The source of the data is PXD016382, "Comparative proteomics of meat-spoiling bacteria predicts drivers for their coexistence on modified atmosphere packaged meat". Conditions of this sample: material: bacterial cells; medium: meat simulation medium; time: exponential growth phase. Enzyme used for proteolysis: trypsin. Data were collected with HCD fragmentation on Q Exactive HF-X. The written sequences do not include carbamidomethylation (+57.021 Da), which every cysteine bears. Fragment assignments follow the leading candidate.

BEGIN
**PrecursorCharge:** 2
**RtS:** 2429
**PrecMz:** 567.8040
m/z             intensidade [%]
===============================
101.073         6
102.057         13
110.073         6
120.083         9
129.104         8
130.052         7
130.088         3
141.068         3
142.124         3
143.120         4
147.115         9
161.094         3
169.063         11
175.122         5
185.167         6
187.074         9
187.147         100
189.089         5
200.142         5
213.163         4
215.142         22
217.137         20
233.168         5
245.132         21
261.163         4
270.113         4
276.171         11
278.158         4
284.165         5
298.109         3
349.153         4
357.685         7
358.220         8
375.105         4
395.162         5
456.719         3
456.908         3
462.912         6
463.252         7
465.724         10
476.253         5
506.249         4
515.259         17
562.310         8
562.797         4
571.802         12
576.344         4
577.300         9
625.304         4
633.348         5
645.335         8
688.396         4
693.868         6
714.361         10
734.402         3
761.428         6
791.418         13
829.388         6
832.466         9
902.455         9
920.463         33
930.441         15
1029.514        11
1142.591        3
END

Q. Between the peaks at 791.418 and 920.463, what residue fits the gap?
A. Difference 129.045, in line with glutamate (E) (residue mass 129.043).

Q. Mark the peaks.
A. 147.115: y1, 278.158: y2, 562.310: y5, 633.348: y6, 734.402: y7, 791.418: y8, 920.463: y9, 215.142: b2, 129.104: y1-H2O, 130.088: y1-NH3, 902.455: y9-H2O, 187.147: a2, 102.057: immonium E

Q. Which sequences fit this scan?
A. TIEGTAGNLMK (very high, 99%)
Looks chimeric with: EGEPFIVTDHTAETR/3 at m/z 567.95, with 175.122: y1, 187.074: b2, 276.171: y2, 476.253: y4, 577.300: y5, 714.361: y6, 829.388: y7, 930.441: y8, 1029.514: y9, 1142.591: y10